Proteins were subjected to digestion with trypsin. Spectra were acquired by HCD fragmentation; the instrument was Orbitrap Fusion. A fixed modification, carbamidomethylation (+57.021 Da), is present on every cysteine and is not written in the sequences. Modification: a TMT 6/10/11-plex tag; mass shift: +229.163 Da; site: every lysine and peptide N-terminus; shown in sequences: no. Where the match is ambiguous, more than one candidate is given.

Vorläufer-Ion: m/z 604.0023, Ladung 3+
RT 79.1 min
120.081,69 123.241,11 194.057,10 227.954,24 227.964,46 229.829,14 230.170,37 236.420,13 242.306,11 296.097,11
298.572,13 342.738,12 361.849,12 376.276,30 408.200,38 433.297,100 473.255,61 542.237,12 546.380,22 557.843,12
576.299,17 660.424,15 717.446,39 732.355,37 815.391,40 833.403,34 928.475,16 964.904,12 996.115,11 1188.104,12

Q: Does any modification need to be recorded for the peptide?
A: No, nothing to report.

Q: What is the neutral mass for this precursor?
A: 1808.985 Da, the result of (m/z minus 1.00728) times 3.

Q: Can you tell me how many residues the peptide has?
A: It has 12 residues.

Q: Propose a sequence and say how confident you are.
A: DQMQTLFGNIGK (99%)

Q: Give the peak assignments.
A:
- imm. F, 120.081
- cleaved tag, 230.170
- y1, 376.276
- y2, 433.297
- b2, 473.255
- y3, 546.380
- a3, 576.299
- y4, 660.424
- y5, 717.446
- b4, 732.355
- b5-H2O, 815.391
- b5, 833.403
- b6-H2O, 928.475

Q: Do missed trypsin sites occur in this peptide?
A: It has none.